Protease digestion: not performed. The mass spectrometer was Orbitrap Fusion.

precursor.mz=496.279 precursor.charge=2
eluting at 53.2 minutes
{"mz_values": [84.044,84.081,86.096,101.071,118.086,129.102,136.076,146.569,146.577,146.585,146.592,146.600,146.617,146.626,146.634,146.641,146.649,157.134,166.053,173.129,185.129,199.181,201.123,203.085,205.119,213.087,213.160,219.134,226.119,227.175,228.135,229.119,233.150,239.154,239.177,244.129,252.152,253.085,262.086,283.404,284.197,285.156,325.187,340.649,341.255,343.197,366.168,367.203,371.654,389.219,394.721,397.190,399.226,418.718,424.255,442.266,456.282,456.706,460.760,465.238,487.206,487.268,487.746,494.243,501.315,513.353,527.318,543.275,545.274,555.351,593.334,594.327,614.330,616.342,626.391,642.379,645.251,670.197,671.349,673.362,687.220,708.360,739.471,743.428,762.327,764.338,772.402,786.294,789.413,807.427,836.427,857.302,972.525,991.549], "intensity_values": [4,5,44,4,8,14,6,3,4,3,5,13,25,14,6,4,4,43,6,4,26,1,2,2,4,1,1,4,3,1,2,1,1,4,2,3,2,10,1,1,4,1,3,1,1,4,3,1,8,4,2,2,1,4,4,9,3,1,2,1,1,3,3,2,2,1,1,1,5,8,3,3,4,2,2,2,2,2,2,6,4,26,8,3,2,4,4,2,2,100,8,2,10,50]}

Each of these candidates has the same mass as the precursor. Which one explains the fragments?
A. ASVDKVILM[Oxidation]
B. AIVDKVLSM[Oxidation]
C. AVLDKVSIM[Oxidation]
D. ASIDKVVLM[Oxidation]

(B)
b and y ions with a match: 2 for A, 14 for B, 10 for C and 2 for D.

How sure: confident
Identified fragments: 84.081 (imm K-NH3) | 86.096 (imm L/I) | 157.134 (a2) | 166.053 (y1) | 173.129 (int LS-CO) | 185.129 (b2) | 201.123 (int LS) | 213.160 (int IV) | 244.129 (int DK) | 253.085 (y2) | 284.197 (b3) | 341.255 (int KVL) | 343.197 (int VDK) | 366.168 (y3) | 399.226 (b4) | 442.266 (int VDKV) | 456.282 (int IVDK) | 460.760 (y8 2+) | 465.238 (y4) | 527.318 (b5) | 593.334 (y5) | 626.391 (b6) | 708.360 (y6) | 739.471 (b7) | 743.428 (y7-CH4SO) | 789.413 (y7-H2O) | 807.427 (y7) | 991.549 (p)